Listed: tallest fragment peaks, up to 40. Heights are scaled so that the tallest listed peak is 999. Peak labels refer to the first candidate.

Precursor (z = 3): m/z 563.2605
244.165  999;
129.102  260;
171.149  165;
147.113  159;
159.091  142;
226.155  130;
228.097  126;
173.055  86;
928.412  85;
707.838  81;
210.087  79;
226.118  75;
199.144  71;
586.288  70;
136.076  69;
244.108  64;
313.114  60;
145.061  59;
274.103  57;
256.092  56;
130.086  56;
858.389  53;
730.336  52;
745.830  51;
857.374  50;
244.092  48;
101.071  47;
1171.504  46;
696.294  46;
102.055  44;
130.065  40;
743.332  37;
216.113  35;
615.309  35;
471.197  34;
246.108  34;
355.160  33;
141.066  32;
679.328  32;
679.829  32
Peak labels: y1 (147.113), y2 (244.165), y5 (615.309), y6 (730.336), y7 (858.389), y10^2+ (586.288), y11^2+ (679.328), y12^2+ (707.838), b2 (173.055), b3 (274.103), y1-H2O (129.102), y1-NH3 (130.086), y2-H2O (226.155), b3-H2O (256.092), b4-H2O (313.114), a2 (145.061), a3 (246.108), GW-CO internal (216.113), QD internal (244.092), GW internal (244.108), immonium Q (101.071), immonium W (159.091), y11^2+ M+1 (679.829)
Proposed sequence: DGTGWANKQDQQDPK (99%)
Modifications: none
Theoretical neutral mass: 1686.7598 Da
Matched intensity: 71%
Order taken from the database: D1-G2, A6-K8, Q11-D13

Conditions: The analysed material came from Homo sapiens. Proteins were subjected to digestion with trypsin. Fragmentation technique: HCD.